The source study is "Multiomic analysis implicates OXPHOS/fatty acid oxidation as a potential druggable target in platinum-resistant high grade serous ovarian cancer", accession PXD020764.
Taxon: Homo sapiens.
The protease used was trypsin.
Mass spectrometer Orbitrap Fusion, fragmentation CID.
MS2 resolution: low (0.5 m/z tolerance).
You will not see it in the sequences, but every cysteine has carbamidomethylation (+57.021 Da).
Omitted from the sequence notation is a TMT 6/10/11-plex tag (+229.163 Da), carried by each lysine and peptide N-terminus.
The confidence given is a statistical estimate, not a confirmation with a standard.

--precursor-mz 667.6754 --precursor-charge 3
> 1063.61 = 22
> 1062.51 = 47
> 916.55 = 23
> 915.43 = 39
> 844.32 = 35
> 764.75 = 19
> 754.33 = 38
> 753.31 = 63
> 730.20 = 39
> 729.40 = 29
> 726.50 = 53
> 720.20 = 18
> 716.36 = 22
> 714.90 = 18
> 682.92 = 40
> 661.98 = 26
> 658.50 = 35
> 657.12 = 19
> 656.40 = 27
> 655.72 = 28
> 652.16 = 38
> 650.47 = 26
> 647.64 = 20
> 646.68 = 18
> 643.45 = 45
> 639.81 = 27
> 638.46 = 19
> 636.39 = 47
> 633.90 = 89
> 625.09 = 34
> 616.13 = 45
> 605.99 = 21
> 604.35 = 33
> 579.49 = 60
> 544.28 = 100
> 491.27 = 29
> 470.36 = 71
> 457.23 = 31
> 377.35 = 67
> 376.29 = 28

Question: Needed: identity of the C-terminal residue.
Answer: Arginine (R).

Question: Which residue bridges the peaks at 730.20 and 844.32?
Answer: The gap comes to 114.12. The residue that fits is asparagine (N), residue mass 114.04.

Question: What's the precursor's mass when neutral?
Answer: The neutral mass is 2000.004 Da, from (m/z − 1.00728) × 3.

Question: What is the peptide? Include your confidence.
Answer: CILHWFANWSGPQR
Conf.: very high, 99%

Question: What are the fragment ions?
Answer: 457.23 -> y4, 544.28 -> y5, 730.20 -> y6, 844.32 -> y7, 915.43 -> y8, 1062.51 -> y9, 625.09 -> y10^2, 753.31 -> b4, 377.35 -> b4^2, 470.36 -> b5^2, 579.49 -> b7^2, 636.39 -> b8^2, 729.40 -> b9^2, 661.98 -> parent-18^3, 754.33 -> b4 M+1, 916.55 -> y8 M+1, 1063.61 -> y9 M+1

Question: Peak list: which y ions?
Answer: y4, y5, y6, y7, y8, y9 and y10.